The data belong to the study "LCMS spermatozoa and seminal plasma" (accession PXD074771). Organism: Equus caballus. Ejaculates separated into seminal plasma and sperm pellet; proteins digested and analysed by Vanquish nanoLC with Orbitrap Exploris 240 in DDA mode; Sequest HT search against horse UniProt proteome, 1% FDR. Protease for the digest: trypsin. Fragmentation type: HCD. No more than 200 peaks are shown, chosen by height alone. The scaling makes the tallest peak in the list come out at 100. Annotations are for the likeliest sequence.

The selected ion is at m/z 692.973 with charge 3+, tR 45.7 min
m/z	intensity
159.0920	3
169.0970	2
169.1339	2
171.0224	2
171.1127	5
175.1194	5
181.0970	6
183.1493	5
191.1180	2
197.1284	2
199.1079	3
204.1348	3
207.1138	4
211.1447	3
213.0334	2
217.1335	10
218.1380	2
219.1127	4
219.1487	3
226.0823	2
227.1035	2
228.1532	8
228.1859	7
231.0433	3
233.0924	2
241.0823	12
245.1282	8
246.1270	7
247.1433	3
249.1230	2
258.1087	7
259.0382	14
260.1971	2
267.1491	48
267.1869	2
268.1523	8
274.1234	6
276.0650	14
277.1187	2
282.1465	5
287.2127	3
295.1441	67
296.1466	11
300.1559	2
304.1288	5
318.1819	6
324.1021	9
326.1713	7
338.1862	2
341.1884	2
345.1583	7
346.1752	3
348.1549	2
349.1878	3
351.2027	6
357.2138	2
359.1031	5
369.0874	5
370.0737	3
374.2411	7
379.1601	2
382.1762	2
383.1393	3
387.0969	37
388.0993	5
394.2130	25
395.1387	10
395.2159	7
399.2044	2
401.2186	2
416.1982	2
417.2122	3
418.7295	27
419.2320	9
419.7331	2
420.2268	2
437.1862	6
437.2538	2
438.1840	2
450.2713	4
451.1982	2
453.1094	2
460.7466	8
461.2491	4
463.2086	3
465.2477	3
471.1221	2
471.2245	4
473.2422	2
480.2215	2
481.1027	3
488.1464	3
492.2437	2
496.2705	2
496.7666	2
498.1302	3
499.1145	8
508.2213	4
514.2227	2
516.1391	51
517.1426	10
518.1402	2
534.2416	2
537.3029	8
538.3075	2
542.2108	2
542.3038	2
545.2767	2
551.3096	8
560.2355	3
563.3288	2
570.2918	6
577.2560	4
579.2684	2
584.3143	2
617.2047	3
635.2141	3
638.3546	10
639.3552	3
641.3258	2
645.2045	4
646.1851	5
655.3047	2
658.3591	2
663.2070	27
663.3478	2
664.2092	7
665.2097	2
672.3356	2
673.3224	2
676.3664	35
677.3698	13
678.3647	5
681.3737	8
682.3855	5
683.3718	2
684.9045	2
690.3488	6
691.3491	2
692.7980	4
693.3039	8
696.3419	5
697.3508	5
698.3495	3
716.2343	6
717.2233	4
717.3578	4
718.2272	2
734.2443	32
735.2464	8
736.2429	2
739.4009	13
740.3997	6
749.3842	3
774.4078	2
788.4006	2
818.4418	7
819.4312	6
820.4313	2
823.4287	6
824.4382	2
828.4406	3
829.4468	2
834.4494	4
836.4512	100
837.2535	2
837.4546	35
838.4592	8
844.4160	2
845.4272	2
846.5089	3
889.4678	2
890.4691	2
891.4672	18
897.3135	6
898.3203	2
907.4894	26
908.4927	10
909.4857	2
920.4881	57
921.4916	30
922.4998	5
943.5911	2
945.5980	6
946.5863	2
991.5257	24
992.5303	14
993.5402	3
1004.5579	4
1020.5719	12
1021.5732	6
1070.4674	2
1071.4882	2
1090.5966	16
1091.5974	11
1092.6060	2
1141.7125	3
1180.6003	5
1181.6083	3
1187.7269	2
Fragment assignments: 169.0970 [int. AP] | 171.1127 [int. PT-28] | 181.0970 [int. PT-18] | 191.1180 [int. FA-28] | 199.1079 [int. PT] | 219.1127 [int. FA] | 241.0823 [int. Q(-nh3)E] | 246.1270 [int. C(cam)L-28] | 249.1230 [int. EF-28] | 260.1971 [y2] | 274.1234 [int. C(cam)L] | 276.0650 [b2] | 277.1187 [int. EF] | 282.1465 [int. PTT-18] | 300.1559 [int. PTT] | 324.1021 [int. YC(cam)] | 345.1583 [int. C(cam)LA] | 348.1549 [int. EFA] | 357.2138 [y3-17] | 359.1031 [a3] | 369.0874 [b3-18] | 370.0737 [b3-17] | 374.2411 [y3] | 379.1601 [int. TYN] | 382.1762 [int. FAY] | 387.0969 [b3] | 388.0993 [b3 M+1] | 395.1387 [int. AYC(cam)] | 418.7295 [y7^2+] | 419.2320 [y7^2+ M+1] | 419.7331 [y7^2+ M+2] | 437.1862 [int. YC(cam)L] | 488.1464 [a4] | 492.2437 [int. TYNL] | 498.1302 [b4-18] | 499.1145 [b4-17] | 508.2213 [int. AYC(cam)L] | 516.1391 [b4] | 517.1426 [b4 M+1] | 537.3029 [y4] | 538.3075 [y4 M+1] | 542.2108 [int. FAYC(cam)] | 635.2141 [a5] | 638.3546 [y5] | 639.3552 [y5 M+1] | 646.1851 [b5-17] | 663.2070 [b5] | 664.2092 [b5 M+1] | 665.2097 [b5 M+2] | 672.3356 [y11^2+] | 690.3488 [int. PTTYNL] | 691.3491 [int. PTTYNL M+1] | 716.2343 [b6-18] | 717.2233 [b6-17] | 718.2272 [b6-17 M+1] | 734.2443 [b6] | 735.2464 [b6 M+1] | 739.4009 [y6] | 740.3997 [y6 M+1] | 818.4418 [y7-18] | 819.4312 [y7-17] | 820.4313 [y7-17 M+1] | 836.4512 [y7] | 837.4546 [y7 M+1] | 838.4592 [y7 M+2] | 897.3135 [b7] | 898.3203 [b7 M+1] | 907.4894 [y8] | 908.4927 [y8 M+1] | 1020.5719 [y9] | 1021.5732 [y9 M+1] | 1180.6003 [y10] | 1181.6083 [y10 M+1]
Assignment: C(cam)DQ(-nh3)EFAYC(cam)LAPTTYNLK
Match confidence: 75%
Could also be: other - 25%
Neutral mass: 2075.897 Da